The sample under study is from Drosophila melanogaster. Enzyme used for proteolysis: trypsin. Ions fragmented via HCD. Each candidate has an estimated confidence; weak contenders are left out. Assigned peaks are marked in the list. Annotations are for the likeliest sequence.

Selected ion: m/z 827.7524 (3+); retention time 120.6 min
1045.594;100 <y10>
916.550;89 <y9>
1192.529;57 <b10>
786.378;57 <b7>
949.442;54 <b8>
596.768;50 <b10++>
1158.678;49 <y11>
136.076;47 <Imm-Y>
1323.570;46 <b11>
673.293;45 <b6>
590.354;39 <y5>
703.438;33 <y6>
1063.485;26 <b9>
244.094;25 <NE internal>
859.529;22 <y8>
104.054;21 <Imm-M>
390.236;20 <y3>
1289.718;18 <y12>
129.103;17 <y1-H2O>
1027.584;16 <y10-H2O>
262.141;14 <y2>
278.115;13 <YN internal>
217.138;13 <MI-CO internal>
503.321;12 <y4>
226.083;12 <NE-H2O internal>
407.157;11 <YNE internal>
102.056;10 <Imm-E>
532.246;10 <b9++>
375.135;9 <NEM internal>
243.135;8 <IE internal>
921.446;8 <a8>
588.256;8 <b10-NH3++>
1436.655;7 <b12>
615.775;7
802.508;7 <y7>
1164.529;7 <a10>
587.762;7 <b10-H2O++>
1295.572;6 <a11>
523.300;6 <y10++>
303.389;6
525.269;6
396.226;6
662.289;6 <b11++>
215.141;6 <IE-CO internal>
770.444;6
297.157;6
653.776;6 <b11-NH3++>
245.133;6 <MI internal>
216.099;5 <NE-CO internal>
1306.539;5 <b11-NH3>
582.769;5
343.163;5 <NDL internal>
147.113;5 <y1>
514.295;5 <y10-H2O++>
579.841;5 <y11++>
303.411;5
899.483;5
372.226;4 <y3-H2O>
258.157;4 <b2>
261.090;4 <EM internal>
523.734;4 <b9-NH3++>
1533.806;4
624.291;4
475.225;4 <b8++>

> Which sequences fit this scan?
TREGNDLYNEMIEGGVISLKDK
Conf.: 99%
Not ruled out: none close

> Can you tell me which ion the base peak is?
Ion: y10. m/z: 1045.594. Corresponds to the last 10 residues (EGGVISLKDK), charge 1+.

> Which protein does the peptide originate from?
ATP synthase subunit beta, mitochondrial (ATPsynbeta, Q05825), residues 217 to 238 (not unique: other genes encoding it, 1).

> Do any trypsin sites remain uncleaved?
2 found, after R2 and K20.

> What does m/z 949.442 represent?
For m/z 949.442, the assignment is b8: the first 8 residues (TREGNDLY), charge 1+.